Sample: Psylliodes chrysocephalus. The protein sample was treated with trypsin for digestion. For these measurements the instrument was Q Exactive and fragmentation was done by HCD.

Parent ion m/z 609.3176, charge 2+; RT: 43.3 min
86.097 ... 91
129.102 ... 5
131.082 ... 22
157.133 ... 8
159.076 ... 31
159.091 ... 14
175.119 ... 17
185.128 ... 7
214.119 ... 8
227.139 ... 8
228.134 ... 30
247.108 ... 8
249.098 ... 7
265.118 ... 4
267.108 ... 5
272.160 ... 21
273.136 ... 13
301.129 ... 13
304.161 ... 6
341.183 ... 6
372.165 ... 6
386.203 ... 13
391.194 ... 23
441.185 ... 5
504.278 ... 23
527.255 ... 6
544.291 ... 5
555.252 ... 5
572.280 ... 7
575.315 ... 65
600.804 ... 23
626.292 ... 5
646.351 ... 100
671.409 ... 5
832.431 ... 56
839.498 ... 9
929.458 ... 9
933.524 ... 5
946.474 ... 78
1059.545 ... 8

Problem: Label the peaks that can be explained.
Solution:
175.12	y1 +R
304.16	y2 +E
391.19	y3 +S
504.28	y4 +L
575.32	y5 +A
646.35	y6 +A
832.43	y7 +W
946.47	y8 +N
159.08	b2 +SA
272.16	b3 +I
386.20	b4 +N
572.28	b5 +W
555.25	b5-NH3
626.29	b6-NH3
131.08	a2
544.29	a5
600.80	precursor-NH3 2+
157.13	internal AI-CO
185.13	internal AI
228.13	internal IN
273.14	internal NW-CO
301.13	internal NW
372.17	internal NWA
86.10	imm L/I
159.09	imm W

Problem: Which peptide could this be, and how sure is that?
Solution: SAINWAALSER
Probability correct: 99%

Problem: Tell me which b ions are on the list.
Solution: b2, b3, b4 and b5.

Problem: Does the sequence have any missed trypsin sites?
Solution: No missed cleavages.